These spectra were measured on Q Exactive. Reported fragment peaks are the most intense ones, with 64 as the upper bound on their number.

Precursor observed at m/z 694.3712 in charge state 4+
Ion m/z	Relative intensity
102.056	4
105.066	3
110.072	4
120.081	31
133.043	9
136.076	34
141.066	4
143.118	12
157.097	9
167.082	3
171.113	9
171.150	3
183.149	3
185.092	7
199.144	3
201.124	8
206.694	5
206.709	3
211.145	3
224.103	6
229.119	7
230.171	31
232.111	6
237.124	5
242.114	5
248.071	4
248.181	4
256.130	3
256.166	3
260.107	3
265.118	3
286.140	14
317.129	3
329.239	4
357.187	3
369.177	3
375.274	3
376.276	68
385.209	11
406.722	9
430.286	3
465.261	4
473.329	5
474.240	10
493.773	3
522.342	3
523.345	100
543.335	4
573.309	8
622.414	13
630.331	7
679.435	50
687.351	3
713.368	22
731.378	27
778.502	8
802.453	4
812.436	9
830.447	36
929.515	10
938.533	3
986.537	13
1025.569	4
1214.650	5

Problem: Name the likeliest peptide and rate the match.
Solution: [TMT6plex]-EDVGTVVGIDLGTTYSC[Carbamidomethyl]VGVFK[TMT6plex], almost certain, 99%

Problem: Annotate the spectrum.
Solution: 102.056 (imm(E)) | 120.081 (imm(F)) | 133.043 (imm(C(cam))) | 136.076 (imm(Y)) | 143.118 (int GI-CO) | 157.097 (int VG) | 171.113 (int GI) | 171.150 (int VV-CO) | 199.144 (int VV) | 201.124 (int TV) | 229.119 (int ID) | 230.171 (tag ion) | 232.111 (int C[Carbamidomethyl]V-CO) | 237.124 (int TY-CO) | 248.071 (int SC[Carbamidomethyl]) | 256.166 (int VVG) | 260.107 (int C[Carbamidomethyl]V) | 265.118 (int TY) | 286.140 (int GID) | 317.129 (int C[Carbamidomethyl]VG) | 376.276 (y1) | 385.209 (int VGID) | 474.240 (b2) | 523.345 (y2) | 573.309 (b3) | 622.414 (y3) | 630.331 (b4) | 679.435 (y4) | 687.351 (y10-NH3^2) | 713.368 (b5-H2O) | 731.378 (b5) | 778.502 (y5) | 802.453 (a6) | 812.436 (b6-H2O) | 830.447 (b6) | 929.515 (b7) | 938.533 (y6) | 986.537 (b8) | 1025.569 (y7) | 1214.650 (b10)

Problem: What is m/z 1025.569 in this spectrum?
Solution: What appears at m/z 1025.569 is y7, namely the last 7 residues (SCVGVFK), charge 1+.

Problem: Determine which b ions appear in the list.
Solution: b2, b3, b4, b5, b6, b7, b8 and b10.

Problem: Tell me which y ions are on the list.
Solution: y1, y2, y3, y4, y5, y6 and y7.